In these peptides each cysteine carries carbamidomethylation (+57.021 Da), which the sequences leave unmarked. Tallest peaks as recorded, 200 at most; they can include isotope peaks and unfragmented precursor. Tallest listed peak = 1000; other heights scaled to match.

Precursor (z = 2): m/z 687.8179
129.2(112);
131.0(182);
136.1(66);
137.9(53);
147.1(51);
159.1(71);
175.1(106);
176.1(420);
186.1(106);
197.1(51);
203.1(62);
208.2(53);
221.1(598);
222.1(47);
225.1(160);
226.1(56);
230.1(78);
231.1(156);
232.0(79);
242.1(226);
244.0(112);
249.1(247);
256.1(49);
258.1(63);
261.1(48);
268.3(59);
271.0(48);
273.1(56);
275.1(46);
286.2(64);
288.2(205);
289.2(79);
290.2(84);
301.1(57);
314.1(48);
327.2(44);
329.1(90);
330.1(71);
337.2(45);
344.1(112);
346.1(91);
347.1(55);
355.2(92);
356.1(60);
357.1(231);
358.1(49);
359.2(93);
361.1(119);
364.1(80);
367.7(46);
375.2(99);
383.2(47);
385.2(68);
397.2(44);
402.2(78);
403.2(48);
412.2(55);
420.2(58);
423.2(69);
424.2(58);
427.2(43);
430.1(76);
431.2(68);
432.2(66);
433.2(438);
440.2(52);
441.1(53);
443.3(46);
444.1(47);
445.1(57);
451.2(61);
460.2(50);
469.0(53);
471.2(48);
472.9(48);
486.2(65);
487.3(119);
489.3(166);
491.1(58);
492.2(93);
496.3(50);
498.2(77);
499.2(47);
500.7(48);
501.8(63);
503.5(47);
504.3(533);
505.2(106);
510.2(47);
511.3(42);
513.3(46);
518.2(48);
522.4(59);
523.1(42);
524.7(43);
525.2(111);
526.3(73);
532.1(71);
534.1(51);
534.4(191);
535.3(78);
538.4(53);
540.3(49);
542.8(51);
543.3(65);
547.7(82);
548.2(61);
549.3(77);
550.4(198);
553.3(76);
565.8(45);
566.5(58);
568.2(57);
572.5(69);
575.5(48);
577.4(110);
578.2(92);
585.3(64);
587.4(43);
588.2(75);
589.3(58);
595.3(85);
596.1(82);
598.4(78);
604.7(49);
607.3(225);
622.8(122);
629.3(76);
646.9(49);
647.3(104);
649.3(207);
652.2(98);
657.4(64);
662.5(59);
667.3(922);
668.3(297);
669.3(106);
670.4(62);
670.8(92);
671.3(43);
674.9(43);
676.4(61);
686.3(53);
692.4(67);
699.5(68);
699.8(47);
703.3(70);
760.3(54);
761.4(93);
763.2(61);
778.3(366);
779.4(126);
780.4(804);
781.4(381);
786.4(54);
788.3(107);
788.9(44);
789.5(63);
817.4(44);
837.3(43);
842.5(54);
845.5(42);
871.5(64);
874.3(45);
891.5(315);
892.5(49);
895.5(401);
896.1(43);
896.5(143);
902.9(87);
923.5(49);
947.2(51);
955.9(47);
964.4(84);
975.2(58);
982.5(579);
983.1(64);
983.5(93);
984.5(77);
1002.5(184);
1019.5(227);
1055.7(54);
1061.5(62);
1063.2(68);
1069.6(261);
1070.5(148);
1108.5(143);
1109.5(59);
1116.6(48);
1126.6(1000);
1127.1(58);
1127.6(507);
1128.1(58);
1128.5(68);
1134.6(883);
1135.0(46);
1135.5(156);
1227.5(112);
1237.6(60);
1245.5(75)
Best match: FTGSSDLYASNGR
Match confidence: confident, 99%
Competing matches: none
Modifications: none; Molecular formula: C58H87N17O22; Calculated mass: 1373.6212 Da; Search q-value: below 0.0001; Protein match: Glycogen debranching enzyme GlgX (Tery_3430, Q10Z01); Location: 432-444; Species: Trichodesmium erythraeum; Measured neutral mass: 1373.621 Da; Order not fixed by the main ion series: N11-G12
Peak labels:
* 175.1 = y1
* 346.1 = y3
* 433.2 = y4
* 504.3 = y5
* 667.3 = y6
* 780.4 = y7
* 895.5 = y8
* 982.5 = y9
* 1069.6 = y10
* 1126.6 = y11
* 1227.5 = y12
* 249.1 = b2
* 595.3 = b6
* 871.5 = b8
* 329.1 = y3-NH3
* 486.2 = y5-H2O
* 487.3 = y5-NH3
* 649.3 = y6-H2O
* 1108.5 = y11-H2O
* 231.1 = b2-H2O
* 288.2 = b3-H2O
* 375.2 = b4-H2O
* 221.1 = a2
* 136.1 = imm. Y
* 505.2 = y5 iso1
* 668.3 = y6 iso1
* 781.4 = y7 iso1
* 1070.5 = y10 iso1

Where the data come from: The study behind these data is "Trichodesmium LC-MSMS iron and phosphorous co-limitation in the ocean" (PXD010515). Sample from Trichodesmium erythraeum IMS101. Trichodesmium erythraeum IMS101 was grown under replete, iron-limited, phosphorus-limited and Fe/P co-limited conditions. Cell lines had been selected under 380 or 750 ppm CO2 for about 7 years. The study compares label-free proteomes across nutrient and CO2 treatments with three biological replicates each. Sample conditions: strain: IMS101. Protease used: trypsin. The instrument was Orbitrap Fusion. Expect fragment mass errors of up to 0.5 m/z.